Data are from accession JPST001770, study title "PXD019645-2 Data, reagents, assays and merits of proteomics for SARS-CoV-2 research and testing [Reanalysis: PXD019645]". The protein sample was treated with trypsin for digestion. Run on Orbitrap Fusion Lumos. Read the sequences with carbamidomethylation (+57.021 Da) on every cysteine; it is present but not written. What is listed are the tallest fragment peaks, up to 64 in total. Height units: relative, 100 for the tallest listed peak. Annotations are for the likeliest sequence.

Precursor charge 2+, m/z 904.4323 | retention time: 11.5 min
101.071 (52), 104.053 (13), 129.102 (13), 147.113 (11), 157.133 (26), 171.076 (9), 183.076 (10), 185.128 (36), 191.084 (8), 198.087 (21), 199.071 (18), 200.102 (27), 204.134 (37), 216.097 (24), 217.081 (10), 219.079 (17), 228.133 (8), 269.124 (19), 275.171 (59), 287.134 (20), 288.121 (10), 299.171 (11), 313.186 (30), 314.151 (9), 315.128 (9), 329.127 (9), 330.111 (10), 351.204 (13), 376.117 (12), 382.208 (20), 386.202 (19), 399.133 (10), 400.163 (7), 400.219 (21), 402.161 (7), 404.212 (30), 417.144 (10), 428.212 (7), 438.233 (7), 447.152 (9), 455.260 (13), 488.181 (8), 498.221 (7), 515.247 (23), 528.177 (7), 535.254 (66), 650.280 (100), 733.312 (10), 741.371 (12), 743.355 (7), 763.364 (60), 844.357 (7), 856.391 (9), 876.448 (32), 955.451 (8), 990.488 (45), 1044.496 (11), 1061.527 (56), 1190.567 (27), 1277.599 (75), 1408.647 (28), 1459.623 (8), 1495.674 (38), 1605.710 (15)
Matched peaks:
ion	m/z
y1	147.113
y2	204.134
y3	275.171
y4	404.212
y5	535.254
y6	650.280
y7	763.364
y8	876.448
y9	990.488
y10	1061.527
y11	1190.567
y12	1277.599
y13	1408.647
y14	1495.674
b2	185.128
b3	313.186
b4	400.219
y1-H2O	129.102
y4-H2O	386.202
y10-NH3	1044.496
y15-H2O	1605.710
b4-H2O	382.208
a2	157.133
internal-SM-CO	191.084
internal-QS-H2O	198.087
internal-SE-H2O	199.071
internal-AQ	200.102
internal-QS	216.097
internal-SE	217.081
internal-SM	219.079
internal-NL	228.133
internal-AQS-H2O	269.124
internal-AQS	287.134
internal-SEA	288.121
internal-ANL	299.171
internal-EAN	315.128
internal-DME	376.117
internal-SEAN	402.161
internal-EANL	428.212
internal-DMEA	447.152
imm Q	101.071
imm M	104.053
Candidates:
- IAQSMSEANLIDMEAGK | very strong
Formula: C74H126N20O28S2; Theoretical neutral mass: 1806.8492 Da; Error: +0.5 ppm; Explained intensity: 84%; Bond coverage: 15 of 16; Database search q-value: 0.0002; Order not fixed by the main ion series: I1-A2